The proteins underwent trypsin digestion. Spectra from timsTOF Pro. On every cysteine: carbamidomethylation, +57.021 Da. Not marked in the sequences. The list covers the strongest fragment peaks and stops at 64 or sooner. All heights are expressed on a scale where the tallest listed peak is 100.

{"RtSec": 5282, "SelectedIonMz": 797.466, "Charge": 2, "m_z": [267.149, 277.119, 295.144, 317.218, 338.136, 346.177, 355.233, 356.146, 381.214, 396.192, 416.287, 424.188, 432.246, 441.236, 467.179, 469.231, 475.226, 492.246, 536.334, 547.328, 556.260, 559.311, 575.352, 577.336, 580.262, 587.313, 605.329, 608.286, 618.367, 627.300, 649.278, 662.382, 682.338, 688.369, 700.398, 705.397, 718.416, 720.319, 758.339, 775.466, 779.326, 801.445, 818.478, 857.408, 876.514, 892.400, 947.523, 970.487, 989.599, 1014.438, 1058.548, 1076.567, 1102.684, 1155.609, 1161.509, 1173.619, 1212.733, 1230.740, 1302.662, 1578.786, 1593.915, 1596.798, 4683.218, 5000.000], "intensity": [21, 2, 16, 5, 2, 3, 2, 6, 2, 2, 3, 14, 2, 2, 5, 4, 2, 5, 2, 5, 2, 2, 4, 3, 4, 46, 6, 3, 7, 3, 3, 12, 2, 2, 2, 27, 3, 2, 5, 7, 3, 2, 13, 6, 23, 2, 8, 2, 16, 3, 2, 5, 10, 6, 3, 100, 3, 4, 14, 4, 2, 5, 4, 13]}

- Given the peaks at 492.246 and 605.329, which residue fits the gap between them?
  Spacing 113.083 -> leucine or isoleucine (L/I), residue mass 113.084.

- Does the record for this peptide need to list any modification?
  No, none to report.

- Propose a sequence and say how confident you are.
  {"YSIQLITLSSIISR": 0.99}

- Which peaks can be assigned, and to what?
  587.31 b5-18, 876.51 y8, 989.60 y9, 662.38 y6, 1102.68 y10, 775.47 y7, 605.33 b5, 492.25 b4, 1230.74 y11, 575.35 y5, 1212.73 y11-18, 577.34 a5, 346.18 b3-18, 718.42 b6, 355.23 internal-IQL, 700.40 b6-18, 801.45 b7-18, 1593.92 prec

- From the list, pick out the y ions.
  y5, y6, y7, y8, y9, y10 and y11.

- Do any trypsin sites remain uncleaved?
  No site was missed.